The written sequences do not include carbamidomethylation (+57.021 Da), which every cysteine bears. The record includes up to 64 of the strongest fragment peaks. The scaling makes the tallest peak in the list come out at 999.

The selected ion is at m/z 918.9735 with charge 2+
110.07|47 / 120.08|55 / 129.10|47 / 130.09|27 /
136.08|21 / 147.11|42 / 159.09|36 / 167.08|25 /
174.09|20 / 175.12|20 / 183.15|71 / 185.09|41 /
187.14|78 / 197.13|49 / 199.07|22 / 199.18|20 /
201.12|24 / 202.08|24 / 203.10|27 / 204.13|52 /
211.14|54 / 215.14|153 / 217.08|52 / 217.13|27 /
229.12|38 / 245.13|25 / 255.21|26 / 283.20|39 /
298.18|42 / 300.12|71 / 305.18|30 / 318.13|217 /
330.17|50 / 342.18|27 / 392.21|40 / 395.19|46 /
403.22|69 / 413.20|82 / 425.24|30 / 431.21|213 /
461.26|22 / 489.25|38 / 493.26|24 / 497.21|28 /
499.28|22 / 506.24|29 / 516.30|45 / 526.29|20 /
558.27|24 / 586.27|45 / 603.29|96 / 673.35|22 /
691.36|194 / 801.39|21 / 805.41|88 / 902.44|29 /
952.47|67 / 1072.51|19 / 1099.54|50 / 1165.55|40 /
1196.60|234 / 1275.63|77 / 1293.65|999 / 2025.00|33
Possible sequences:
  ITTDLPPFFNPTTSTGK	very high
Modified residues: none
Bonds covered: 13 of 16
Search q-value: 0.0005
Neutral mass: 1835.932 Da
Order not shown by the fragments: I1-T2, T3-D4, P11-T12
Fragment ions:
147.11 y1
204.13 y2
305.18 y3
392.21 y4
493.26 y5
691.36 y7
805.41 y8
952.47 y9
1099.54 y10
1196.60 y11
1293.65 y12
215.14 b2
431.21 b4
129.10 y1-H2O
130.09 y1-NH3
673.35 y7-H2O
1275.63 y12-H2O
197.13 b2-H2O
298.18 b3-H2O
413.20 b4-H2O
526.29 b5-H2O
187.14 a2
403.22 a4
183.15 int(LP-CO)
185.09 int(TT-H2O)
199.07 int(TD-H2O)
201.12 int(DL-CO)
203.10 int(TT)
211.14 int(LP)
217.08 int(TD)
217.13 int(PF-CO)
229.12 int(DL)
245.13 int(PF)
300.12 int(TTD-H2O)
318.13 int(TTD)
330.17 int(TDL)
489.25 int(PPFF)
506.24 int(PFFN)
603.29 int(PPFFN)
120.08 immonium F

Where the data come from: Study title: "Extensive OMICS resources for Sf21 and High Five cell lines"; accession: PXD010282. Species listed for the study: Spodoptera frugiperda and Trichoplusia ni. Conditions of this sample: strain: Sf21; material: cells; extract: tryptic peptides, high pH reversed-phase prefractionated; method: MaxQuant Andromeda peak list, HCD FTMS. Digestion enzyme: trypsin. Fragments with a clear isotope pattern were recalculated as singly charged ions.